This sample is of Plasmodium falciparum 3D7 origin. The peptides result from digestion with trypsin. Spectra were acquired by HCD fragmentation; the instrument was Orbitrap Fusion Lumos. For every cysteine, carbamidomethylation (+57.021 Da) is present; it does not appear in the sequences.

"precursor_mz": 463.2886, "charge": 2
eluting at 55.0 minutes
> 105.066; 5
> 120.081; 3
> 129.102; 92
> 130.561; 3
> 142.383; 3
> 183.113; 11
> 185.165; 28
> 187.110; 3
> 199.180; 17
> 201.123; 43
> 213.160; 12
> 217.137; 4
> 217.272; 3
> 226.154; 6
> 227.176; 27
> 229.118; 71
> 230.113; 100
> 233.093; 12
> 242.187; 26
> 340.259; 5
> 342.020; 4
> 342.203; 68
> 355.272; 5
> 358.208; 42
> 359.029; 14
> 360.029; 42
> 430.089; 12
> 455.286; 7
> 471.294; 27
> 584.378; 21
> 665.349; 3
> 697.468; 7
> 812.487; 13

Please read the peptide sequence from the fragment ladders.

Precursor (2+) at m/z 463.2886: neutral mass 924.563 Da.

y series (read from the C-terminus; start 19.018, water plus a proton):
y2 230.113: +211.095 = a mass that would fit N + P
y3 358.208: +128.095 = K
y4 471.294: +113.086 = L/I
y5 584.378: +113.084 = L/I
y6 697.468: +113.090 = L/I
y7 812.487: +115.019 = D
Interval from the last y ion to the full peptide (MH+): 113.08 = L/I

b series, N-terminal residue first, counted from a proton (1.007):
b2 229.118: +228.111 = a mass that would fit D + L/I, or E + V, or M + P
b3 342.203: +113.085 = L/I
b4 455.286: +113.083 = L/I

Together the steps give LDLLLK(211.095 Da), with each open stretch written as its mass. L = Leu or Ile.

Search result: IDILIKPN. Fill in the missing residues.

211.095 Da is PN, whose residues add up to 211.096.
Whole peptide: calculated 924.564 Da, measured 924.563.

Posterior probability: 0.99
Explained peaks:
* 230.113 = y(2)
* 358.208 = y(3)
* 471.294 = y(4)
* 584.378 = y(5)
* 697.468 = y(6)
* 812.487 = y(7)
* 229.118 = b(2)
* 342.203 = b(3)
* 455.286 = b(4)
* 201.123 = a(2)
* 199.180 = int IL-CO
* 226.154 = int KP
* 227.176 = int IL
* 242.187 = int IK
* 340.259 = int ILI
* 355.272 = int LIK